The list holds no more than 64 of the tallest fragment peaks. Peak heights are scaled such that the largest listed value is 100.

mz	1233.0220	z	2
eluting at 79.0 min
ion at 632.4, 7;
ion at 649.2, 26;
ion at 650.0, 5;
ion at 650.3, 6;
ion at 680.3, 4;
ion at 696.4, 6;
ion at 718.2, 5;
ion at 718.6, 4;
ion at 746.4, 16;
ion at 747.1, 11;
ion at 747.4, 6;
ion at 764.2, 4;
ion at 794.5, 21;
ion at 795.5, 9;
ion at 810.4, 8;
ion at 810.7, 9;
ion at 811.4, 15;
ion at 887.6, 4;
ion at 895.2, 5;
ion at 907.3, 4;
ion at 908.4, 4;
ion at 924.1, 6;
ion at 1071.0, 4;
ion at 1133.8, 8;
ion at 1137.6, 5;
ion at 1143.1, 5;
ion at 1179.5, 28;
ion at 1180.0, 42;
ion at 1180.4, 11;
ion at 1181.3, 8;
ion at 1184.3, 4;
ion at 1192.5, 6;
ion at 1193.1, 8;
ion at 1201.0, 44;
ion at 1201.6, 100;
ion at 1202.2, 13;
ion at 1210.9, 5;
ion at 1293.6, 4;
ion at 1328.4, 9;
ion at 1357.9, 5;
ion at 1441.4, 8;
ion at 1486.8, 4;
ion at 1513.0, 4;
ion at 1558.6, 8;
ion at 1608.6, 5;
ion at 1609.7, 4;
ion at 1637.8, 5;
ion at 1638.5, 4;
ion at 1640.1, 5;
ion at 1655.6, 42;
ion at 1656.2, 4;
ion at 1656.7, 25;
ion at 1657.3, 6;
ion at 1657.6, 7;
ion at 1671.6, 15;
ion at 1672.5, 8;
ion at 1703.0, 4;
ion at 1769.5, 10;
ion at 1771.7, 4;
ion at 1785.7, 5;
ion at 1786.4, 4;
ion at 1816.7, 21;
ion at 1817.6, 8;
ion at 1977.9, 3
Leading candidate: [TMTpro]-M[Oxidation]MLNPPNYC[Carbamidomethyl]EMDGQC[Carbamidomethyl]ER
Posterior probability: 75%
Competing matches: [TMTpro]-MM[Oxidation]LNPPNYC[Carbamidomethyl]EMDGQC[Carbamidomethyl]ER 25%
Same sequence; the site is what is uncertain.
Fragment matches (best match): y5 649.2, b3 696.4, y6 764.2, b4 810.4, y7 895.2, b5 907.3, y9 1184.3, y12 1558.6, y13-NH3 1638.5, y13 1655.6, y14 1769.5, b12 1816.7, b12 13C 1817.6

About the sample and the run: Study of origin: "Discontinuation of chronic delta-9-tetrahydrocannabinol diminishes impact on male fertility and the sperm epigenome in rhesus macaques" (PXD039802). Source organism: Macaca mulatta. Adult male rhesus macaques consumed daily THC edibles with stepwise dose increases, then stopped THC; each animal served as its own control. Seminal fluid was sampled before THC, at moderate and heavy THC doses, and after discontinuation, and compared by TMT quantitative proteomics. Sample details: run type: fraction series; material: seminal fluid; mixed conditions: pre-THC, moderate THC, heavy THC and post-discontinuation samples plus pooled reference. Cleaved with trypsin. Instrument used: Orbitrap Fusion. Fragments were measured at unit resolution, so match them within 0.5 m/z.